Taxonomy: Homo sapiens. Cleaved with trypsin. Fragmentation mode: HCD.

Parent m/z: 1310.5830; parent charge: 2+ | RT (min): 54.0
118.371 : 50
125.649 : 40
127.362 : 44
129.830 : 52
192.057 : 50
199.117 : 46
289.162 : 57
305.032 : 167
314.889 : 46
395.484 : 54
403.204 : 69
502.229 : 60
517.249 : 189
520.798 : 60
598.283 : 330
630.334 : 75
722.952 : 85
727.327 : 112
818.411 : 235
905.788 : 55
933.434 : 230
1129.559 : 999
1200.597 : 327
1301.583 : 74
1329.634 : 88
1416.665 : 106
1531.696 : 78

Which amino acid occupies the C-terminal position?
Arginine, i.e. R.

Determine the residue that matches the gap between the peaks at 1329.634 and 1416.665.
Gap: 87.031 | Match: serine (S) | Residue mass: 87.032

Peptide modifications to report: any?
No modification to report.

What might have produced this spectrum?
QSATNLESEEDSEAPVDSTLNNNR
Est. probability: 99%

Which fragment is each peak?
289.162 (y2), 403.204 (y3), 502.229 (b5), 517.249 (y4), 598.283 (b6-NH3), 630.334 (y5), 727.327 (b7-NH3), 818.411 (y7), 933.434 (y8), 1129.559 (y10), 1200.597 (y11), 1301.583 (prec-H2O^2+), 1329.634 (y12), 1416.665 (y13), 1531.696 (y14)

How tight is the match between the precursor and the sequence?
Since the calculated m/z is 1310.5839, the error works out to -0.7 ppm.

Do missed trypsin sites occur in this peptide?
No missed cleavages.